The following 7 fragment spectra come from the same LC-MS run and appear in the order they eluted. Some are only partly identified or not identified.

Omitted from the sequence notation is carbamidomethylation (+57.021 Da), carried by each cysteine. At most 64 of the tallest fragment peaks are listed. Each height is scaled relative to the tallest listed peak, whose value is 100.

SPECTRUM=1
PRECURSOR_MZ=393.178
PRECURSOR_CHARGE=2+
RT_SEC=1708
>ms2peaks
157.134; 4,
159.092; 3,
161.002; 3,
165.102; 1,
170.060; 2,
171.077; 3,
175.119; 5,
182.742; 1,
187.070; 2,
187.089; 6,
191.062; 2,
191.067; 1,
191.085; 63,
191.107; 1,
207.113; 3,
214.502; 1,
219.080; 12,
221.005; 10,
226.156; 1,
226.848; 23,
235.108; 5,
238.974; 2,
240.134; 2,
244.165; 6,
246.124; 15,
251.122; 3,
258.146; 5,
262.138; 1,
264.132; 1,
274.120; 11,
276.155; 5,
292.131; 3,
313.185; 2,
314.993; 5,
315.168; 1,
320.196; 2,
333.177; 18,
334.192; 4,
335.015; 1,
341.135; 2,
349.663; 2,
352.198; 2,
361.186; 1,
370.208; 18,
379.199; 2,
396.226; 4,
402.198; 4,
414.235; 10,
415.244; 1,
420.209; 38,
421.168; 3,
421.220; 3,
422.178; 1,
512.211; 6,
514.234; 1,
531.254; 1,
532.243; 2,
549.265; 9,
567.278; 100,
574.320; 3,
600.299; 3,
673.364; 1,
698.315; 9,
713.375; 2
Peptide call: SMFSGEK (99%)
Theoretical neutral mass: 784.3425 Da
Identified fragments:
187.07	GE internal
191.09	a(2)
207.11	FS-CO internal
219.08	b(2)
235.11	FS internal
258.15	y(2)-H2O
274.12	FSG-H2O internal
276.16	y(2)
292.13	FSG internal
315.17	y(3)-H2O
333.18	y(3)
349.66	y(6)++
402.20	y(4)-H2O
420.21	y(4)
549.27	y(5)-H2O
567.28	y(5)
698.32	y(6)

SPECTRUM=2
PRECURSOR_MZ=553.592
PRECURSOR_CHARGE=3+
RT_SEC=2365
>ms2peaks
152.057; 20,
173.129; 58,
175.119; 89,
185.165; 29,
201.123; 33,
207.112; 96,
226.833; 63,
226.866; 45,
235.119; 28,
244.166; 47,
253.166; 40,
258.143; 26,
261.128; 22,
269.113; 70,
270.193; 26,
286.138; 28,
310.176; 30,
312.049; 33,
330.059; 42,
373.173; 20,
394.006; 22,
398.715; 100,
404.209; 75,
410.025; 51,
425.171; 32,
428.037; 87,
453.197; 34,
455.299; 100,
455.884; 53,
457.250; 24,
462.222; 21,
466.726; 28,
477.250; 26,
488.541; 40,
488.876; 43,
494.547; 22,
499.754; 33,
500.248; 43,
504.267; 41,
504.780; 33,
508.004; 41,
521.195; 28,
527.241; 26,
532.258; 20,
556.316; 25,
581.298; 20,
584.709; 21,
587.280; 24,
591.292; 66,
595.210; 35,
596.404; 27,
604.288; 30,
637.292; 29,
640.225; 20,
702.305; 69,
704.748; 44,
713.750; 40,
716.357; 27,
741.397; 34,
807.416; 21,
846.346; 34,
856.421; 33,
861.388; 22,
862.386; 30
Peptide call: VREDSDTDGQVFYK (90%)
Theoretical neutral mass: 1657.7584 Da
Identified fragments:
310.18	y(2)
457.25	y(3)
500.25	b(4)
556.32	y(4)
587.28	b(5)
702.31	b(6)
741.40	y(6)
856.42	y(7)

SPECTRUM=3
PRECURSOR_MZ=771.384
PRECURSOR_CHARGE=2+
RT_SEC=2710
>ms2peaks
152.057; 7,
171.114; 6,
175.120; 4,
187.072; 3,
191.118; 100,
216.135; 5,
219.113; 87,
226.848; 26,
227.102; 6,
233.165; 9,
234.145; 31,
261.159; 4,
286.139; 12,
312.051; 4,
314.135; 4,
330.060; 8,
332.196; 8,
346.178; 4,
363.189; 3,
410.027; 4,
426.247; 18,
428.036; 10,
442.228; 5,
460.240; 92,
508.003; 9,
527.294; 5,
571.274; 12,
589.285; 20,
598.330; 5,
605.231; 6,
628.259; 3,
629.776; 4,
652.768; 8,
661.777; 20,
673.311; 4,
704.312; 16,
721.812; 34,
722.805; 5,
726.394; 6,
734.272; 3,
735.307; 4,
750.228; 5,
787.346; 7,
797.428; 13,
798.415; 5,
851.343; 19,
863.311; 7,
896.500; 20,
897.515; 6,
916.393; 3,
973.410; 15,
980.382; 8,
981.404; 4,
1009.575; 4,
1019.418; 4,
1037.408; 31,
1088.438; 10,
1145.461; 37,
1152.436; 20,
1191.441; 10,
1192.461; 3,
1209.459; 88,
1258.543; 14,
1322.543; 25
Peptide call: SDNDTIVAQATPPGR (90%)
Theoretical neutral mass: 1540.7481 Da
Identified fragments:
175.12	y(1)
426.25	y(4)
527.29	y(5)
598.33	y(6)
628.26	b(6)-H2O
726.39	y(7)
797.43	y(8)
896.50	y(9)
1009.58	y(10)

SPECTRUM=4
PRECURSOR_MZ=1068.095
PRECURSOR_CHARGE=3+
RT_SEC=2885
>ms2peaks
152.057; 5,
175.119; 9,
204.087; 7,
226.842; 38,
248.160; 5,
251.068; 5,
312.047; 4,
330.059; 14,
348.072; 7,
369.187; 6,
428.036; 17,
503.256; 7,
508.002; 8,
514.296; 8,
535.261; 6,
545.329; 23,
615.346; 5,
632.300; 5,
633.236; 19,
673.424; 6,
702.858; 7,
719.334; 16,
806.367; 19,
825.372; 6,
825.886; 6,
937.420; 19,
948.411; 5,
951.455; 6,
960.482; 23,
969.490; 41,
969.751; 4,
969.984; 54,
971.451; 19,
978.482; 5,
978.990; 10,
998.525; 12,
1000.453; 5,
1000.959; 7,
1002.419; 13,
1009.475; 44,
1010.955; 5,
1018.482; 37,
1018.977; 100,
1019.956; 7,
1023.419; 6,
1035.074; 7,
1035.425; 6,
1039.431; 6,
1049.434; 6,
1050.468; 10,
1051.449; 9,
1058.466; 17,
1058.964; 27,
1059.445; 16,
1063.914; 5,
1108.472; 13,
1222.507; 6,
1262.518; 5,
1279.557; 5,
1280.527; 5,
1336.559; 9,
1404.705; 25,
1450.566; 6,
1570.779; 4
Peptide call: NASNDGSEGMLGAGTGM[Oxidation]DANGGNGNMSSEEQAR (65%) or NASNDGSEGM[Oxidation]LGAGTGMDANGGNGNMSSEEQAR (25%)
Identified fragments for the leading candidate:
175.12	y(1)
503.26	y(4)
632.30	y(5)
719.33	y(6)
806.37	y(7)
937.42	y(8)
1035.43	y(21)++
1051.45	y(9)
1063.91	y(22)++
1108.47	y(10)
1222.51	y(11)
1262.52	y(12)-NH3
1279.56	y(12)
1336.56	y(13)

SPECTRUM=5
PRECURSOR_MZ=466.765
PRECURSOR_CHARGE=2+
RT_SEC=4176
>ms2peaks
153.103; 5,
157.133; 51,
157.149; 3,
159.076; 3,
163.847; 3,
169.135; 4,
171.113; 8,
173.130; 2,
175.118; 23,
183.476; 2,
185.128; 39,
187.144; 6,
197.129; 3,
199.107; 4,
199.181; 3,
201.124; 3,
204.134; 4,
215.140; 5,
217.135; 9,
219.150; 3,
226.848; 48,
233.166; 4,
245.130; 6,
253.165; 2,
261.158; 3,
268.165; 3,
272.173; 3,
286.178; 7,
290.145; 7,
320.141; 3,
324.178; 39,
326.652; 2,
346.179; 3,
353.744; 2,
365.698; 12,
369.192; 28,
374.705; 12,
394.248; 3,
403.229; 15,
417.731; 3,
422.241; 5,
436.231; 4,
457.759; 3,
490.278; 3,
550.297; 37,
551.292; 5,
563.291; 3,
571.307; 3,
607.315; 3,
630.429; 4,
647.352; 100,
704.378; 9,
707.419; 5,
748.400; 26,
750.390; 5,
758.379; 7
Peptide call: ALTPFIDR (99%)
Theoretical neutral mass: 931.5127 Da
Identified fragments:
157.13	a(2)
171.11	TP-CO internal
175.12	y(1)
185.13	b(2)
187.14	LT-CO internal
197.13	LT-H2O internal
199.11	TP internal
215.14	LT internal
217.14	PF-CO internal
233.17	FI-CO internal
245.13	PF internal
261.16	FI internal
268.17	b(3)-H2O
286.18	b(3)
290.15	y(2)
324.18	y(5)++
346.18	TPF internal
365.70	y(6)-H2O++
374.71	y(6)++
403.23	y(3)
422.24	y(7)-H2O++
457.76	precursor-H2O++
550.30	y(4)
647.35	y(5)
748.40	y(6)

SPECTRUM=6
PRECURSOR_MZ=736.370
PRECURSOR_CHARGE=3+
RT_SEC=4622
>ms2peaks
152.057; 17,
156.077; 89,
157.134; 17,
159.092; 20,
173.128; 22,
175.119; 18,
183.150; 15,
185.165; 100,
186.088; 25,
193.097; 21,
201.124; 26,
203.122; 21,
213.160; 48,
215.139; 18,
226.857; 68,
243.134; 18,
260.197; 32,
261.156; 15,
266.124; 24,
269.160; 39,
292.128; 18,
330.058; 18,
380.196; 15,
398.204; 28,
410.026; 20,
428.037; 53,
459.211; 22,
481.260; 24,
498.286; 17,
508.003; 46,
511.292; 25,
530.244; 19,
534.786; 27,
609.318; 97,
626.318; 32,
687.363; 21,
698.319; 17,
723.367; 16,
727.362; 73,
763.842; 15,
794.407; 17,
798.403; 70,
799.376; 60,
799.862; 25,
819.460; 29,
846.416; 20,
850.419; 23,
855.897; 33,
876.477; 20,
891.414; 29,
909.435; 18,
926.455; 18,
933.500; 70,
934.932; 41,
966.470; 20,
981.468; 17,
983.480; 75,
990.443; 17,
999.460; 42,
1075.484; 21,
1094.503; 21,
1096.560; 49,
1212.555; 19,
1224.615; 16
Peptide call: APNLGQLYGFYGNPNLDPEK (60%)
Identified fragments:
398.20	y(7)-NH3++
794.41	y(7)-H2O
909.44	y(8)-NH3
926.46	y(8)
966.47	y(9)-NH3
983.48	y(9)
1224.62	b(11)

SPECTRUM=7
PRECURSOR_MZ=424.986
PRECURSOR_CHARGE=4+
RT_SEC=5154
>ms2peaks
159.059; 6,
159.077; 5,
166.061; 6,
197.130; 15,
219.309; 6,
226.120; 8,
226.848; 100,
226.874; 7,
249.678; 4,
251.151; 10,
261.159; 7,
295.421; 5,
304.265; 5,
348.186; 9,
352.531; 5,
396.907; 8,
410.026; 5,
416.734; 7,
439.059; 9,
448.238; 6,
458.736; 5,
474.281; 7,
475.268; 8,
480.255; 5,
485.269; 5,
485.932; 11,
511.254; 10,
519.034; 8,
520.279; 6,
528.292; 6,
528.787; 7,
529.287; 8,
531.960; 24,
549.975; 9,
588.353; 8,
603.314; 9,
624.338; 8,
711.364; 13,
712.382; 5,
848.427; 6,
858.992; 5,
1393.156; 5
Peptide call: QLLHLMIHSLYSNK (99%)
Theoretical neutral mass: 1695.9130 Da
Identified fragments:
261.16	y(2)
348.19	y(3)
416.73	b(7)-NH3++
448.24	y(11)+++
474.28	b(4)-H2O
475.27	b(4)-NH3
485.27	b(8)-NH3++
485.93	y(12)+++
511.25	y(4)
528.29	b(9)-H2O++
528.79	b(9)-NH3++
529.29	b(9)-NH3++ isotope
588.35	b(5)-NH3
603.31	y(10)++
624.34	y(5)
711.36	y(6)
848.43	y(7)

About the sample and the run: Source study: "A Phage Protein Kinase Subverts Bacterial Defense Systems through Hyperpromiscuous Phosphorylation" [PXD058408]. Sample from Escherichia coli. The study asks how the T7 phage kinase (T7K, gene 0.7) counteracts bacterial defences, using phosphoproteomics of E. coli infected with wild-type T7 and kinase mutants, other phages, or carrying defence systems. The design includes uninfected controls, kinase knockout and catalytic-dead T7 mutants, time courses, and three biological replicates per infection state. Sample details: material: cells. Digested with trypsin. Dissociation method: HCD.